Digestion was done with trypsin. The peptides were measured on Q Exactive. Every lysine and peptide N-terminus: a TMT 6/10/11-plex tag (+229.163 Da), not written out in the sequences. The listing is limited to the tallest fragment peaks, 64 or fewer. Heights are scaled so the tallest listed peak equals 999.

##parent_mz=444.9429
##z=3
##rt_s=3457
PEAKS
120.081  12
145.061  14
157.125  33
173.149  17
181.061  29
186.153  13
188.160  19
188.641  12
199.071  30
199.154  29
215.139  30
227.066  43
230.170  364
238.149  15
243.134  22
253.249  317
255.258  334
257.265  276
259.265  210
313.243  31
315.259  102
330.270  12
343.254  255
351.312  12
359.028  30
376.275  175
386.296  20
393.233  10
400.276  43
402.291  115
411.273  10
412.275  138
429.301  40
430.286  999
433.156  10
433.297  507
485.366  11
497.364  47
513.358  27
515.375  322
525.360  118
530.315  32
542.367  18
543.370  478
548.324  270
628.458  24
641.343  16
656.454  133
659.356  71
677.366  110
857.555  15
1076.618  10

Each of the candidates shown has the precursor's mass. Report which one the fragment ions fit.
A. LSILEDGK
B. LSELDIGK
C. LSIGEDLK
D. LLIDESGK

The answer is A, LSILEDGK. b and y ions matched in the spectrum: 9 for A, 5 for B, 5 for C and 4 for D.

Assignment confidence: 0.99
Fragment matches:
ion	m/z
y1^2	188.641
internal LE-CO	215.139
tag ion	230.170
internal LE	243.134
a1	315.259
b1	343.254
y1	376.275
a2	402.291
b2-H2O	412.275
b2	430.286
y2	433.297
a3	515.375
b3-H2O	525.360
y3-H2O	530.315
b3	543.370
y3	548.324
a4	628.458
b4	656.454
y4-H2O	659.356
y4	677.366